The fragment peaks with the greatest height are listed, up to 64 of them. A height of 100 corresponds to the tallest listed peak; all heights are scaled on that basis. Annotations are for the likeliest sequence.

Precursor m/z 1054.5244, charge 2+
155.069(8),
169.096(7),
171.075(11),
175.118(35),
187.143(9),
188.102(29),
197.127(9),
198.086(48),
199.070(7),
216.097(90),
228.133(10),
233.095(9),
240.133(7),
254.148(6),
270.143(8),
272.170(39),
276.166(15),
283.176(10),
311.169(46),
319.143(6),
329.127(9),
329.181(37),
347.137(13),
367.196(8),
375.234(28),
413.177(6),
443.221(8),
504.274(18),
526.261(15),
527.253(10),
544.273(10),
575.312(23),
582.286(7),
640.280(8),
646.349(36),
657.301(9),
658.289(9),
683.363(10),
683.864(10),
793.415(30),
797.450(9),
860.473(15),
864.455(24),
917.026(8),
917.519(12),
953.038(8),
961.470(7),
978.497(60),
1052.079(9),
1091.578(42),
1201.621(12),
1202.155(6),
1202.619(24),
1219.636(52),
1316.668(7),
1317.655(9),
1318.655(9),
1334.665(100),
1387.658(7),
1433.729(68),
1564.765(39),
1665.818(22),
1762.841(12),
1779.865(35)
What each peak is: y1 +R 175.118; y2 +T 276.166; y3 +V 375.234; y4 +E 504.274; y5 +A 575.312; y6 +A 646.349; y7 +F 793.415; y8 +A 864.455; y9 +N 978.497; y10 +L 1091.578; y11 +Q 1219.636; y12 +D 1334.665; y13 +V 1433.729; y14 +M 1564.765; y15 +T 1665.818; y16 +N 1779.865; b2 +NT 216.097; b3 +I 329.181; b4 +N 443.221; b5 +T 544.273; y9-NH3 961.470; y11-H2O 1201.621; y11-NH3 1202.619; y16-NH3 1762.841; b2-H2O 198.086; b2-NH3 199.070; b3-H2O 311.169; b5-H2O 526.261; b6-H2O 657.301; b6-NH3 658.289; a2 188.102; internal-IN 228.133; internal-TM 233.095; internal-NTM-H2O 329.127; internal-NTM 347.137
First choice: NTINTMVDQLNAFAAEVTR - 99%
Chemical formula: C89H146N26O31S; Intensity explained: 79%; Protein: histidine kinase (NITMOv2_2703, A0A0K2GE31)

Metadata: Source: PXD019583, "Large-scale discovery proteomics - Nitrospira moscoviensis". Material from Nitrospira moscoviensis was analysed. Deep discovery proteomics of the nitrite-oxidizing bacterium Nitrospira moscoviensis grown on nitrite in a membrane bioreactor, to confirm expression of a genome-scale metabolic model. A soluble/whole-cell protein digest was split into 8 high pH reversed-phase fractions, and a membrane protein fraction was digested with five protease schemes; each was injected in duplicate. Conditions of this sample: run type: fraction series; strain: M-1; genome: NZ_CP011801.1; material: cells; medium: NOB mineral salts medium with nitrite; setting: membrane bioreactor, steady state; extract: soluble protein fraction, high pH reversed-phase fractionated; fraction: high pH fraction 8. Peptides were generated by digestion with trypsin. The mass spectrometer used for acquisition was Q Exactive.